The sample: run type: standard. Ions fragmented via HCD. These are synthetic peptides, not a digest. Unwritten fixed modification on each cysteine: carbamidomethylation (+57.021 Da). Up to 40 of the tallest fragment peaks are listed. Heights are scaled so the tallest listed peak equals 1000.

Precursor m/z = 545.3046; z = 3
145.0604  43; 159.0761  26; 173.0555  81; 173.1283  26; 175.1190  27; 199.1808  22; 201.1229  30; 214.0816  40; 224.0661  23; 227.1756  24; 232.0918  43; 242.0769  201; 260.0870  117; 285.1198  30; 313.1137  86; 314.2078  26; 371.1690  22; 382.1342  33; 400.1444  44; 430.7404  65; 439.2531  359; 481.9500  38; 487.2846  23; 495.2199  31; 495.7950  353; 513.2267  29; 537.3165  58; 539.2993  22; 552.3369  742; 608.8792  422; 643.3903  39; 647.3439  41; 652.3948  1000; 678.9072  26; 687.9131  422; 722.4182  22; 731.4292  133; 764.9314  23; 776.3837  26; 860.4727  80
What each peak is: 175.12 = y1 +R, 537.32 = y5, 439.25 = y8 2+ +PSR, 495.80 = y9 2+ +L, 552.34 = y10 2+ +L, 608.88 = y11 2+ +L, 652.39 = y12 2+ +S, 687.91 = y13 2+ +A, 731.43 = y14 2+ +S, 173.06 = b2 +DG, 260.09 = b3 +S, 860.47 = y8-NH3, 430.74 = y8-NH3 2+, 487.28 = y9-NH3 2+, 643.39 = y12-H2O 2+, 678.91 = y13-H2O 2+, 722.42 = y14-H2O 2+, 242.08 = b3-H2O, 313.11 = b4-H2O, 400.14 = b5-H2O, 513.23 = b6-H2O, 145.06 = a2, 232.09 = a3, 539.30 = precursor-H2O 3+, 159.08 = SA internal, 173.13 = SL-CO internal, 199.18 = LL-CO internal, 201.12 = SL internal, 227.18 = LL internal, 314.21 = SLL internal
Peptide call: DGSASLLLPSRPAPPR (99%)
Elemental formula: C71H120N22O22
Theoretical neutral mass: 1632.8948 Da
Intensity explained: 94%
Cleavages seen: 9 of 15
Precursor neutral mass: 1632.892 Da
Residues the ladder does not order: D1-G2, P9-R11, P12-P15